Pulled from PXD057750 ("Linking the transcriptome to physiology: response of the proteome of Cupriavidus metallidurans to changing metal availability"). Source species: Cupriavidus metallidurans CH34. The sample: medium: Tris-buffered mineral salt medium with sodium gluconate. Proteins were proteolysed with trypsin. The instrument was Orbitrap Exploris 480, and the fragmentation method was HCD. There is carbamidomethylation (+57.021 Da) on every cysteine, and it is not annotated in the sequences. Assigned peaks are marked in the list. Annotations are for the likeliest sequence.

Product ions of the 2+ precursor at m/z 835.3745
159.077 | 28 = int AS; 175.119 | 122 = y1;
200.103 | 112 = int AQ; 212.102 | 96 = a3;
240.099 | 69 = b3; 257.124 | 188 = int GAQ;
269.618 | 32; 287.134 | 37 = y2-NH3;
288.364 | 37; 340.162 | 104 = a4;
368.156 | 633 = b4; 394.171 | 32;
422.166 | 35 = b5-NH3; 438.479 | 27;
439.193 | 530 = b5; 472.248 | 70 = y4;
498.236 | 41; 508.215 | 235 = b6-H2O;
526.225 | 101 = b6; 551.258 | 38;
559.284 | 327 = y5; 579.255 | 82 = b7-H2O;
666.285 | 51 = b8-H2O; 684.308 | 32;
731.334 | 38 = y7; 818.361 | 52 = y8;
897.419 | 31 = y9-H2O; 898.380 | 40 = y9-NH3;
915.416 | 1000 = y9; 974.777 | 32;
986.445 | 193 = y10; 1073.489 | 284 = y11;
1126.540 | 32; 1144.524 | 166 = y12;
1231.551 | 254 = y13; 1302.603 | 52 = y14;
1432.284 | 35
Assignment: (pyro)-QGAQASASAPSGDSPAER [99%]
Mods: cyclisation to pyroglutamate on the N-terminus
Cleavages seen: 12 of 17
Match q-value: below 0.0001
Protein match: DNA ligase (ligA, Q1LNG5)
Measured neutral mass: 1668.734 Da